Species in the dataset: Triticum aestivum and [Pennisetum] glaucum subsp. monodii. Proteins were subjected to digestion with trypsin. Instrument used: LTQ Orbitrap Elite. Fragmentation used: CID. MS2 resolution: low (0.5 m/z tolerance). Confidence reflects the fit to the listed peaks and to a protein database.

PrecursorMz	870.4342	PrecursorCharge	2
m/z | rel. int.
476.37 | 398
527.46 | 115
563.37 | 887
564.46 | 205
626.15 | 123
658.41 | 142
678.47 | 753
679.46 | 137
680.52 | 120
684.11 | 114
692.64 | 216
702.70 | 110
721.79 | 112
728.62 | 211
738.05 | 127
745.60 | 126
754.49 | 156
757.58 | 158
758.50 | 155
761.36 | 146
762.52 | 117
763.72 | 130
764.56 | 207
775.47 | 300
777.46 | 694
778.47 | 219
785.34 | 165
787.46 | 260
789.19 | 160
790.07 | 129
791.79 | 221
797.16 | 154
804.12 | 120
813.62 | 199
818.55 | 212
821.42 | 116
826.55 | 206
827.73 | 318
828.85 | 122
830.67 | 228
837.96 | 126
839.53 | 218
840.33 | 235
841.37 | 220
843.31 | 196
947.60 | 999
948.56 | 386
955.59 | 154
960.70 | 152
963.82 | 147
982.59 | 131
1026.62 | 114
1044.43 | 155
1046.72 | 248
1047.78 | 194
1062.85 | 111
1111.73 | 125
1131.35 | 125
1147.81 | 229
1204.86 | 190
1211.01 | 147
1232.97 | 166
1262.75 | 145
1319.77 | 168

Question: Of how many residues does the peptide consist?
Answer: 17 amino acid residues.

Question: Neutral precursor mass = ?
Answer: Neutral mass = 2 × (m/z − 1.00728) = 1738.854 Da.

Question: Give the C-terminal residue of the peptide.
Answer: It is arginine (R).

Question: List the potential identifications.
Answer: FTTAGDTVVAVDSPFGR
Probability: 99%

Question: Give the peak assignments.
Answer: y9 = 947.60 | y5 = 563.37 | y6 = 678.47 | y7 = 777.46 | y4 = 476.37 | y9 iso1 = 948.56 | b8-H2O = 775.47 | y10 = 1046.72 | y11 = 1147.81 | y7 iso1 = 778.47 | y5 iso1 = 564.46 | y10 iso1 = 1047.78 | y13 = 1319.77 | y16^2 = 797.16 | y12 = 1262.75 | y6 iso1 = 679.46

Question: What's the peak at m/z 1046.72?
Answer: That peak, m/z 1046.72, is y10: the last 10 residues (VVAVDSPFGR), charge 1+.

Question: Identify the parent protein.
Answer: CN hydrolase domain-containing protein (A0A3B6LIV5, Triticum aestivum), residues 193 to 209 (not unique: other genes encoding it, 1).

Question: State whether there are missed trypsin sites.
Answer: No, none.

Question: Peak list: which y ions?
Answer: y4, y5, y6, y7, y9, y10, y11, y12, y13 and y16.